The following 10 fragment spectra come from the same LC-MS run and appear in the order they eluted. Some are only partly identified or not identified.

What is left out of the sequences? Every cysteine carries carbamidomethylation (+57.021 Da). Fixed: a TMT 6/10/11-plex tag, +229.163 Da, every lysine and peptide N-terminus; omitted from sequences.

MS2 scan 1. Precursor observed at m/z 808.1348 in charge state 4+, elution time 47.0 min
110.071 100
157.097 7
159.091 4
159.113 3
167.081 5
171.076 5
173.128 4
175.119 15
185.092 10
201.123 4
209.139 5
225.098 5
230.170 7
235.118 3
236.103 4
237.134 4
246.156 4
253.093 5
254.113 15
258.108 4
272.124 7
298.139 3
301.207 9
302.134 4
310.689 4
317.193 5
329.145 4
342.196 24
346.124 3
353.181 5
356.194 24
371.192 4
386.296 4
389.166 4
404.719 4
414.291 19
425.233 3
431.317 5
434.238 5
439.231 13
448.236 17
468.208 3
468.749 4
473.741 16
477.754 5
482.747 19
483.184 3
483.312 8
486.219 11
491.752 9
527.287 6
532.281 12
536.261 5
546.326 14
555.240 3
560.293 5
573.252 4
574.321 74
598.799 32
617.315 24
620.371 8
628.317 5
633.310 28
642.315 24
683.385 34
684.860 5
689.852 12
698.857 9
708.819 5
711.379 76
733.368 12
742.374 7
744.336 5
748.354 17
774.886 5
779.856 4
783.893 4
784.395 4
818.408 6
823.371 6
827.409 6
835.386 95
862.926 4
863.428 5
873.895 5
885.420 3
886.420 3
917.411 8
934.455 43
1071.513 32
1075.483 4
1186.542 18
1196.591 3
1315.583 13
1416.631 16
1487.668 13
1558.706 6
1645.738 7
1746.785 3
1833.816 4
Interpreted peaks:
110.071: H immonium
157.097: PS-CO internal
159.091: W immonium
167.081: PS-H2O internal
173.128: SL-CO internal
175.119: y1
185.092: PS internal
201.123: SL internal
209.139: HV-CO internal
225.098: DH-CO internal
230.170: tag ion
235.118: HP internal
237.134: HV internal
246.156: y2
253.093: DH internal
254.113: PSS-H2O internal
272.124: PSS internal
301.207: b1
302.134: SVD internal
317.193: y3
346.124: TED internal
356.194: b4++
371.192: PSSV internal
386.296: a2
389.166: SSVD internal
404.719: b5++
414.291: b2
439.231: b6-H2O++
448.236: b6++
482.747: b7-H2O++
483.184: TEDH internal
486.219: PSSVD internal
491.752: b7++
532.281: b8-H2O++
536.261: y10++
546.326: a3
560.293: y5
573.252: PSSVDS internal
574.321: b3
598.799: b9++
617.315: y6
633.310: b10-H2O++
642.315: b10++
683.385: a4
689.852: b11-H2O++
698.857: b11++
708.819: y13++
711.379: b4
733.368: b12-H2O++
742.374: b12++
744.336: y14++
748.354: y7
779.856: y15++
783.893: b13-H2O++
784.395: b13-H2O++ 13C
823.371: y16++
827.409: b14-H2O++
835.386: y8
862.926: b15-H2O++
863.428: b15-H2O++ 13C
873.895: y17++
917.411: y18++
934.455: y9
1071.513: y10
1186.542: y11
1196.591: b9
1315.583: y12
1416.631: y13
1487.668: y14
1558.706: y15
1645.738: y16
1746.785: y17
1833.816: y18
Proposed sequence: ALCHPSSVDSLSTSAATEDHVSMGGWAAR - 99%
Formula: C132[13C]4H214N39[15N]O47S2
Error: -0.9 ppm
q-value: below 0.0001
Neutral mass: 3228.510 Da
Stretches of unproven order: V8-D9, G25-W26

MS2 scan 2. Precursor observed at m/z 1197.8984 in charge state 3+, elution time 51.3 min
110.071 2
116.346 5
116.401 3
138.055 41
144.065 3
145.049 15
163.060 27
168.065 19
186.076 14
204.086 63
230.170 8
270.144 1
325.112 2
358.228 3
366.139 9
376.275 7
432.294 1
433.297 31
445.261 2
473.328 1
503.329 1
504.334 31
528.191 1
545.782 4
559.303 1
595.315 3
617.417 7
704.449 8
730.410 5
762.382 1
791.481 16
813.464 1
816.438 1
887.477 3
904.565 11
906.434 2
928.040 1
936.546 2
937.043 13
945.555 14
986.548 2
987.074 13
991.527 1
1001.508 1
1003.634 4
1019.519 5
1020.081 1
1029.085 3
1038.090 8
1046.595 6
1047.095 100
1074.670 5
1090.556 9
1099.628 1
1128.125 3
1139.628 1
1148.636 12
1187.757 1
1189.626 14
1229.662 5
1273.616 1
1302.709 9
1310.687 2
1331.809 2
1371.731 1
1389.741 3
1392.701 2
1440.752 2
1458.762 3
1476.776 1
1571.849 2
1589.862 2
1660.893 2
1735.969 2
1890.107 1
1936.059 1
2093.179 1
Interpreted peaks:
110.071: H immonium
230.170: tag ion
376.275: y1
813.464: b6
1273.616: b10
Proposed sequence: NLGGLETEDDYGYQGHVQTCNFSAQMAK - 60%; anything else - 40%
Neutral mass: 3590.673 Da

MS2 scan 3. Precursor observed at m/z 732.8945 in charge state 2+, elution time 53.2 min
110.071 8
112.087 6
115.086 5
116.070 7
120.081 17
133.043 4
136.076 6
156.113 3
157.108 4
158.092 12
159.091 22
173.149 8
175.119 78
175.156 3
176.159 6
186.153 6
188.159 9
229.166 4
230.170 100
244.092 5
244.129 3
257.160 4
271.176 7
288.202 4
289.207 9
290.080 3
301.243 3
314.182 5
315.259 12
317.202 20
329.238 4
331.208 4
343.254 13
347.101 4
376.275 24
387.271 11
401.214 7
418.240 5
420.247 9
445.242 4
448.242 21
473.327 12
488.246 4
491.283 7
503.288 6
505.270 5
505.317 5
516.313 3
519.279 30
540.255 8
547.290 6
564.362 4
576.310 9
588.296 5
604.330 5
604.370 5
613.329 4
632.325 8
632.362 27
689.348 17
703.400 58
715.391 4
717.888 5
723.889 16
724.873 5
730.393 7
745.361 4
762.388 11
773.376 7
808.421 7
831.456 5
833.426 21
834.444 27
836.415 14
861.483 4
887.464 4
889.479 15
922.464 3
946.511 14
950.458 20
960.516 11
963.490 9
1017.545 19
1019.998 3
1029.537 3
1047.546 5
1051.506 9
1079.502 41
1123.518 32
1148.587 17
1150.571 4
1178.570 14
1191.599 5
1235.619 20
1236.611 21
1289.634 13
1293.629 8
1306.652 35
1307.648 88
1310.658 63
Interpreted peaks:
112.087: R-NH3 immonium
157.108: y1-H2O
158.092: y1-NH3
159.091: W immonium
175.119: y1
230.170: tag ion
244.129: SGV internal
257.160: y2-NH3
289.207: a1
314.182: y3-NH3
317.202: b1
331.208: y3
401.214: y4-NH3
418.240: y4
420.247: a2
448.242: b2
488.246: y5-NH3
491.283: a3
505.270: y5
519.279: b3
576.310: y6
604.370: a4
632.362: b4
703.400: b5
723.889: parent-H2O++
745.361: y7-NH3
762.388: y7
833.426: y8
861.483: a6
889.479: b6
946.511: y9
960.516: b7
1017.545: y10
1029.537: b8-H2O
1047.546: b8
1148.587: y11
1191.599: b10
Proposed sequence: SMALAWASSGVR - 99%
Formula: C61[13C]4H106N17[15N]O18S
Error: -0.9 ppm
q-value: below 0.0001
Neutral mass: 1463.774 Da
Stretches of unproven order: none
Likely co-fragmented peptide: LCEGFNEVLR [z=2] - y2 288.202, y3 387.271, b2 503.288, y4 516.313, b3 632.325, b4 689.348, y7 834.444, b5 836.415, b6 950.458, y8 963.490, b7 1079.502, y9 1123.518, b8 1178.570

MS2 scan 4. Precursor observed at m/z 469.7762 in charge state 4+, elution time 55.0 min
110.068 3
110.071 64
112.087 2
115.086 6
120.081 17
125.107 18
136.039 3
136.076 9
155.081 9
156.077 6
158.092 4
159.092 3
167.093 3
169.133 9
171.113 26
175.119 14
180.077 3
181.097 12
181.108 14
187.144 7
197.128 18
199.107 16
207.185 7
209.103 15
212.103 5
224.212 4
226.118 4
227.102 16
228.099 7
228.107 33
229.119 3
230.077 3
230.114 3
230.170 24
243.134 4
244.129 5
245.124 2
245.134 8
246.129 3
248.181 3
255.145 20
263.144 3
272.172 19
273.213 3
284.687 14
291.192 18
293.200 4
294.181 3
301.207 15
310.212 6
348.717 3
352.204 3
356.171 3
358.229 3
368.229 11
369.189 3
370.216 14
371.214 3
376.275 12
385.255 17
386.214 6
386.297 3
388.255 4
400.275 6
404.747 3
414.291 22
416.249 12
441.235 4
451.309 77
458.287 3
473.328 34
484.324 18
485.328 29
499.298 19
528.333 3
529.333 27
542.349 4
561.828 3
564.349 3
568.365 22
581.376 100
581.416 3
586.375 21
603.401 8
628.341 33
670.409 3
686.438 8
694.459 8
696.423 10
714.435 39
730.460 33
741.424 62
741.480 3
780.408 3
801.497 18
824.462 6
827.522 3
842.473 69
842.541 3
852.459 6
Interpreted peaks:
110.071: H immonium
159.092: W immonium
230.170: tag ion
376.275: y1
388.255: a1
416.249: b1
473.328: y2
529.333: b2
561.828: y8++
Proposed sequence: WLPQNDLLGHPK - 45%; WIPQNDLLGHPK - 45%
The sequence fits with Ile and with Leu.
Neutral mass: 1875.076 Da

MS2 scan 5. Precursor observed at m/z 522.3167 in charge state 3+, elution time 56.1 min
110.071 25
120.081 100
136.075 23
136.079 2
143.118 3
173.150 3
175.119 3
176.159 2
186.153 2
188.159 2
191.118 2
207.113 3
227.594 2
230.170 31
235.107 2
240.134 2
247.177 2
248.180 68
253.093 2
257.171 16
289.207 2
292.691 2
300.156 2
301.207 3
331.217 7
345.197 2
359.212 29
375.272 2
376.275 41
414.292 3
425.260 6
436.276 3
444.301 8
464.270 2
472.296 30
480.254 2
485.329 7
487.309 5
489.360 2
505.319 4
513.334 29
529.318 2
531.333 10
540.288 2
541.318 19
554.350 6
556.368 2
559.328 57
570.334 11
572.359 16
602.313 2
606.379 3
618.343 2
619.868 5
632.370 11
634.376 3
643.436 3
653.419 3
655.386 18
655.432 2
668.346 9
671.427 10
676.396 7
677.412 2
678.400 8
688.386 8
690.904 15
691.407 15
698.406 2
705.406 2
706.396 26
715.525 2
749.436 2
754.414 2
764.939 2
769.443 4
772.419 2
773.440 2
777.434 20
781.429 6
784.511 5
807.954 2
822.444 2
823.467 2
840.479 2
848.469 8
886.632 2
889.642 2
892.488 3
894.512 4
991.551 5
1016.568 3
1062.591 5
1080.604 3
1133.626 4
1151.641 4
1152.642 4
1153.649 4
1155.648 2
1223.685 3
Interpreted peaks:
110.071: H immonium
175.119: y1
230.170: tag ion
301.207: b1
414.292: b2
425.260: y3
485.329: b3
540.288: y4
554.350: b4-H2O
572.359: b4
643.436: a5
653.419: b5-H2O
668.346: y5
671.427: b5
781.429: y6
784.511: b6
894.512: y7
1080.604: y9
1151.641: y10
1152.642: y10 13C
1153.649: y10 13C2
Proposed sequence: ALASVLLQDHIR - 90%
Formula: C67[13C]4H122N19[15N]O19
Error: -1.1 ppm
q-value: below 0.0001
Neutral mass: 1563.928 Da
Stretches of unproven order: H10-I11

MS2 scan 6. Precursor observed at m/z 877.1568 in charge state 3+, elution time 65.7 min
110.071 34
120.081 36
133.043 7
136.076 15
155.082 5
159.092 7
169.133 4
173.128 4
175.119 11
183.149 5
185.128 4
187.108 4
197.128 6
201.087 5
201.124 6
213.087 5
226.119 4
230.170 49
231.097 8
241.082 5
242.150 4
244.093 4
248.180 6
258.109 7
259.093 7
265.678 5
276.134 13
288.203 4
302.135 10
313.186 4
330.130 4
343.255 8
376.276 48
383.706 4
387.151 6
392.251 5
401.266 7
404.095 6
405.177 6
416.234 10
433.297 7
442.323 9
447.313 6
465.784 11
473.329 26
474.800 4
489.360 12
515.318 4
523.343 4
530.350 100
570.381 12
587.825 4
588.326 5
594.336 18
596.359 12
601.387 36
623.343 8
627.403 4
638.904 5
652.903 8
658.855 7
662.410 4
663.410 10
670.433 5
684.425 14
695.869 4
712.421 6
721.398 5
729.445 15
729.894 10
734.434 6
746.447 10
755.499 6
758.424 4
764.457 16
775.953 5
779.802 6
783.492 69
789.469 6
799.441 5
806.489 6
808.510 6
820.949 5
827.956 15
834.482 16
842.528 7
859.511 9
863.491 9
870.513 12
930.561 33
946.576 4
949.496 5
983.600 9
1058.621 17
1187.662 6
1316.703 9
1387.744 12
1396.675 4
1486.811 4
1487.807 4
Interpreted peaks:
120.081: F immonium
155.082: PG internal
173.128: VT-CO internal
185.128: AL internal
201.087: EA internal
201.124: VT internal
213.087: TE-H2O internal
226.119: APG internal
230.170: tag ion
231.097: TE internal
241.082: EE-H2O internal
242.150: LQ internal
258.109: QE internal
259.093: EE internal
265.678: y3++
276.134: FQ internal
302.135: TEA internal
313.186: ALQ internal
330.130: EEA internal
343.255: b1
376.276: y1
387.151: QEE internal
405.177: FQE internal
433.297: y2
442.323: b2
530.350: y3
570.381: b3
601.387: y4
627.403: b4
684.425: b5
712.421: y5-NH3
729.445: y5
755.499: a6
783.492: b6
842.528: y6
930.561: b7
1058.621: b8
1187.662: b9
1316.703: b10
1387.744: b11
1486.811: b12
1487.807: b12 13C
Proposed sequence: LVQGGVFQEEAVTEALQAPGK - 99%
Formula: C112[13C]8H195N27[15N]2O36
Error: -1.6 ppm
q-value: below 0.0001
Neutral mass: 2628.449 Da
Stretches of unproven order: T13-A15

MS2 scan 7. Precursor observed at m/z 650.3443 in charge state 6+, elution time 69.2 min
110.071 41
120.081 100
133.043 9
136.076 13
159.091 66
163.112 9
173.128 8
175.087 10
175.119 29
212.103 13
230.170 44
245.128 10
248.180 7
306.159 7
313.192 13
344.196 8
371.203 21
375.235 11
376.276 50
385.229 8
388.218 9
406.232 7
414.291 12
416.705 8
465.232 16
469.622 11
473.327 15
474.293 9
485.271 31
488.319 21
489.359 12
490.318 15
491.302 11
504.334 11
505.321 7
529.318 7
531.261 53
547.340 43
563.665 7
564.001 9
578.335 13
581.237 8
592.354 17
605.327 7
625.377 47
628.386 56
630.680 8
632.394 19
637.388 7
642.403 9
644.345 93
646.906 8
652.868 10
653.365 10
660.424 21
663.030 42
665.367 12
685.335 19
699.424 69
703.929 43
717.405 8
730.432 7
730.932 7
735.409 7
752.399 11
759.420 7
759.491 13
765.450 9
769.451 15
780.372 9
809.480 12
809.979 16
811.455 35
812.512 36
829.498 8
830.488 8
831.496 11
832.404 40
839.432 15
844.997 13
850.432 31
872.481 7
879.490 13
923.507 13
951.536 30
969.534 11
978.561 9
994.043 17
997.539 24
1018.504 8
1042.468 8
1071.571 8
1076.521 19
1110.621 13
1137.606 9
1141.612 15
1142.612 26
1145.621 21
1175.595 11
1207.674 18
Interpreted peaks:
110.071: H immonium
120.081: F immonium
133.043: C(cam) immonium
159.091: W immonium
230.170: tag ion
376.276: y1
385.229: y4++
414.291: b2
504.334: y2
581.237: PPPCE internal
628.386: b4
630.680: y11+++
632.394: y3
663.030: y12+++
699.424: b5
730.432: y7++
730.932: y7++ 13C
769.451: y4
812.512: b6
994.043: y12++
Proposed sequence: AIVDALPPPCESACSLPTDVDKWFHQQK - 90%
Formula: C166[13C]12H277N40[15N]3O50S2
Error: +0.3 ppm
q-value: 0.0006
Neutral mass: 3896.022 Da
Stretches of unproven order: A1-I2, V3-D4, P7-L16, T18-D21, K22-F24
Likely co-fragmented peptide: LMFNDFLSSSSDK [z=3] - b2 474.293, y2 491.302, y3 578.335, y4 665.367, b4 735.409, y5 752.399, y6 839.432, b5 850.432

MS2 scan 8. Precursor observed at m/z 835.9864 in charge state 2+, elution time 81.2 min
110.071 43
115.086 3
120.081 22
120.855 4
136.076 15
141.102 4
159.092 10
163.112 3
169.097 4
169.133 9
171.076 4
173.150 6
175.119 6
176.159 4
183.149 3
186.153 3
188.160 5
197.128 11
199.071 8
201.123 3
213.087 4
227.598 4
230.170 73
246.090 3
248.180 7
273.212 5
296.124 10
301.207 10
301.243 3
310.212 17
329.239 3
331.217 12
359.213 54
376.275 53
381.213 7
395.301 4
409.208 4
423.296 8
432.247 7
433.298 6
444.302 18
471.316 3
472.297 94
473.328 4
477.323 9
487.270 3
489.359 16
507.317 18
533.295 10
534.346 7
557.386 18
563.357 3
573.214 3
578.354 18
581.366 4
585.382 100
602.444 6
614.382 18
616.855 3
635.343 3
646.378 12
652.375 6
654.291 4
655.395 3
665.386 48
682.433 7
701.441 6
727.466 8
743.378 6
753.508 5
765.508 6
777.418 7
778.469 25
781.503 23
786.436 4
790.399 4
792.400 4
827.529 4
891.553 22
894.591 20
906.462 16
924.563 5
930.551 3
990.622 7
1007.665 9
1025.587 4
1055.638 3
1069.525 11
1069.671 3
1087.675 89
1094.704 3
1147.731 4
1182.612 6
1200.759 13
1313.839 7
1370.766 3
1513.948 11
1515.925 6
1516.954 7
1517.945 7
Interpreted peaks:
136.076: Y immonium
230.170: tag ion
273.212: a1
301.207: b1
376.275: y1
432.247: b2
489.359: y2
533.295: b3
602.444: y3
646.378: b4
765.508: y4
777.418: b5
906.462: b6
1025.587: y6
1069.525: b7
1182.612: b8
1370.766: y9
Proposed sequence: AMTLMEYLIK - 90%
Formula: C71[13C]8H133N13[15N]2O19S2
Error: +1.8 ppm
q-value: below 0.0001
Neutral mass: 1669.958 Da
Stretches of unproven order: none
Likely co-fragmented peptide: ELLPVLISAMK [z=2] - b2 472.297, y2 507.317, y3 578.354, b3 585.382, y4 665.386, b4 682.433, y5 778.469, b5 781.503, y6 891.553, b6 894.591, y7 990.622, b7 1007.665, y8 1087.675, b8 1094.704, y9 1200.759, y10 1313.839

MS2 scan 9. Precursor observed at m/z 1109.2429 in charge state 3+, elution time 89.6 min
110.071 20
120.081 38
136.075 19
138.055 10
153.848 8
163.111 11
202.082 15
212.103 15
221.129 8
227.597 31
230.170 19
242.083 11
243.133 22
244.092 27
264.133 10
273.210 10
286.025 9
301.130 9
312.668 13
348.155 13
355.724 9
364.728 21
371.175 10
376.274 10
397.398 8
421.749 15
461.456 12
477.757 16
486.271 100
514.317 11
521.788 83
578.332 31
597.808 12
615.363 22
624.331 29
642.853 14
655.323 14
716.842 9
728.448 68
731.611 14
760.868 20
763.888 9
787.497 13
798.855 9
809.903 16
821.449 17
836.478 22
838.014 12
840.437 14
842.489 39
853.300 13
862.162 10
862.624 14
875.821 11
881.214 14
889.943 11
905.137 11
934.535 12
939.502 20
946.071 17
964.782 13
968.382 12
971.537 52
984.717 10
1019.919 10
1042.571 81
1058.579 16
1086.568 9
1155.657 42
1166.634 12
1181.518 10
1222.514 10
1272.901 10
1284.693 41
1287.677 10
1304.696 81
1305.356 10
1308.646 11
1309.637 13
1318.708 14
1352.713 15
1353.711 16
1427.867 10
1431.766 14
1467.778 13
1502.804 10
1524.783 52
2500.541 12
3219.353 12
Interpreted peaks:
110.071: H immonium
120.081: F immonium
136.075: Y immonium
230.170: tag ion
312.668: b4++
624.331: b4
809.903: b13++
836.478: b6
840.437: y6
939.502: y7
1166.634: y9
1308.646: b10
1352.713: y10
1353.711: y10 13C
Proposed sequence: DAAHLVNQDDPNVLEIWNLVFIQYNR - 90%
Formula: C148[13C]4H230N39[15N]O44
Error: -0.8 ppm
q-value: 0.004
Neutral mass: 3324.707 Da
Stretches of unproven order: D1-H4, L5-V6, N7-D10, P11-V13, L14-I16, N18-L19, F21-R26

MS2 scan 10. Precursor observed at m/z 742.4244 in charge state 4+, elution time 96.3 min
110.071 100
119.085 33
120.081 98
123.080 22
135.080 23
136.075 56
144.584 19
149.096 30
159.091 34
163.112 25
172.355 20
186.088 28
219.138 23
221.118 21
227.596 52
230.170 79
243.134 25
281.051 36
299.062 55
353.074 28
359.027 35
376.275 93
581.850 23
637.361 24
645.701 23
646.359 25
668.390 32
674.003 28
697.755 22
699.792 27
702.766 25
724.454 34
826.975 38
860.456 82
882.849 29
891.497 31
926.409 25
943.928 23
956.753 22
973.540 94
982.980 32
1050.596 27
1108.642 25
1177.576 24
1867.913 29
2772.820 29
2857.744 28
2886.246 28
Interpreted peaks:
120.081: F immonium
230.170: tag ion
376.275: y1
646.359: b4
668.390: y7++
826.975: y10++
860.456: b6
891.497: y11++
973.540: b7
Proposed sequence: ELSSVDLVIEAVFEDMNLKK - 90%
Formula: C125[13C]12H227N26[15N]3O40S
Error: +1.0 ppm
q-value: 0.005
Neutral mass: 2965.668 Da
Stretches of unproven order: E1-S4, V5-D6, V8-I9, A11-F13, E14-K19

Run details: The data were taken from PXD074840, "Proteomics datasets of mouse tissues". Sample origin: Mus musculus. Tissue-resolved proteome and N-glycoproteome atlas of adult male and female C57BL/6N mice across many tissues. Each tissue was analysed as a TMT 11-plex set of five males and five females plus a pooled reference. Recorded for this sample: strain: C57BL/6N; sex: male and female mixed in TMT set. Proteins were digested with trypsin. The measurements used Orbitrap Exploris 240 as the mass spectrometer and HCD for fragmentation.